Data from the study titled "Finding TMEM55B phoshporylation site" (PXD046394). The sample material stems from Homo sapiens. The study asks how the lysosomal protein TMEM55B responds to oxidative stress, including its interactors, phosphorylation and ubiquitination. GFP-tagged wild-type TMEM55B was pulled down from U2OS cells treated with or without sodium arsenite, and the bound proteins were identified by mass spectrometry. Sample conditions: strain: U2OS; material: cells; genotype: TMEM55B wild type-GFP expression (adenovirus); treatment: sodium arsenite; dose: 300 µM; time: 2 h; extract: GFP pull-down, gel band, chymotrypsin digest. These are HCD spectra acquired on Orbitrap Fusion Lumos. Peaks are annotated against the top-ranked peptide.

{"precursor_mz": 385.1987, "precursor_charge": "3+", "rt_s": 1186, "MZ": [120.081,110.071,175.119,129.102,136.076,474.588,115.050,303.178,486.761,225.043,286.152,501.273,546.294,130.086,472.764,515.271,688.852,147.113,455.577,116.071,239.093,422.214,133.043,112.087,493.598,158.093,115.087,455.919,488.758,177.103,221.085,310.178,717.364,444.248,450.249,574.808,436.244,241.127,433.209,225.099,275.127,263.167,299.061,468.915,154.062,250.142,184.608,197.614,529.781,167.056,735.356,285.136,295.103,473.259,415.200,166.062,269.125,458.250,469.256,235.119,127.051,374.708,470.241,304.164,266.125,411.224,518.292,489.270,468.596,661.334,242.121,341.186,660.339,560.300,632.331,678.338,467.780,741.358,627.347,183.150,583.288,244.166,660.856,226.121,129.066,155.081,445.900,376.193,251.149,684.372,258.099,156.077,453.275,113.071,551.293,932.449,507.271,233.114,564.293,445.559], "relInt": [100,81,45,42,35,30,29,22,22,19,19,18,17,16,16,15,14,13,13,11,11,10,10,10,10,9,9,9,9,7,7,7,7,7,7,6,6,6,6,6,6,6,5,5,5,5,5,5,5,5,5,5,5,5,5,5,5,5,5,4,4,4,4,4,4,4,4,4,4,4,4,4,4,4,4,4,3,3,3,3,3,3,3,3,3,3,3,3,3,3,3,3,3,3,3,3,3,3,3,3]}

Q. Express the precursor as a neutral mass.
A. 1152.574 Da [(m/z − 1.00728) × 3].

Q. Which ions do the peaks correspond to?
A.
147.113: y1 +K
310.178: y2 +Y
583.288: y4 +C[Carbamidomethyl]L
741.358: y6 +SA
286.152: b5++
129.102: y1-H2O
130.086: y1-NH3
242.121: b4-NH3++
110.071: imm(H)
120.081: imm(F)
133.043: imm(C(cam))
136.076: imm(Y)

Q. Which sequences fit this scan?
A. KFHSAC[Carbamidomethyl]LYK (good)

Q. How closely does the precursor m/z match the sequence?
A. Referenced to the computed m/z of 385.1989, the error is -0.6 ppm.